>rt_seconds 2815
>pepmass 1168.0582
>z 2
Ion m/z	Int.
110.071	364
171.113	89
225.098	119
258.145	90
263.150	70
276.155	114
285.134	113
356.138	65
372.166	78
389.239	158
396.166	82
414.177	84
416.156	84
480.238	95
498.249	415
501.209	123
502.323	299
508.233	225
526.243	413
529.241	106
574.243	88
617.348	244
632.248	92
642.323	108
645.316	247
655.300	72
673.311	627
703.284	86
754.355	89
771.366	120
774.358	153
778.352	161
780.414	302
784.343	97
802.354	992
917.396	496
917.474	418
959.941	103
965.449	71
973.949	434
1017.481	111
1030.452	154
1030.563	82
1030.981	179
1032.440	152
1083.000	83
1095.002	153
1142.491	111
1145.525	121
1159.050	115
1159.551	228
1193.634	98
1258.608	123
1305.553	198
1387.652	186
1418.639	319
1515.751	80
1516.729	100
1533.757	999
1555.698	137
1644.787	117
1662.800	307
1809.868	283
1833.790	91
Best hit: VAMSHFEPNEYIHYDLLEK
ID confidence: almost certain
Modified residues: none
Formula: C107H155N25O32S
Precursor mass error: +1.2 ppm
Intensity explained: 83%
Cleavages seen: 14 of 18
Taxon: Homo sapiens
Measured neutral mass: 2334.102 Da
Matched peaks:
110.071: H immonium
171.113: b2
225.098: int(SH)
258.145: y2-H2O
276.155: y2
285.134: int(HF)
356.138: int(MSH)
372.166: int(SHF)
389.239: y3
396.166: int(HFE-H2O)
414.177: int(HFE)
416.156: int(HYD)
498.249: a5
501.209: int(SHFE)
502.323: y4
508.233: b5-H2O
526.243: b5
529.241: int(IHYD)
617.348: y5
645.316: a6
655.300: b6-H2O
673.311: b6
754.355: int(PNEYIH)
774.358: a7
778.352: b13^2
780.414: y6
784.343: b7-H2O
802.354: b7
917.396: b15^2
917.474: y7
965.449: y15-NH3^2
1017.481: y16^2
1030.563: y8
1083.000: y17^2
1095.002: b18^2
1142.491: b10
1159.050: p-H2O^2
1159.551: p-NH3^2
1305.553: b11
1418.639: b12
1515.751: y12-H2O
1516.729: y12-NH3
1533.757: y12
1555.698: b13
1644.787: y13-H2O
1662.800: y13
1809.868: y14
1833.790: b15

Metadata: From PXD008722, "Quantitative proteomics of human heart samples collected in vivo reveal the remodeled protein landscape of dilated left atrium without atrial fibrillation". The sample was obtained from Homo sapiens. Sample details: material: right atrium biopsy; clinical group: mitral valve regurgitation; fraction: 6. Enzyme used for proteolysis: trypsin. The instrument was Q Exactive, and the fragmentation method was HCD.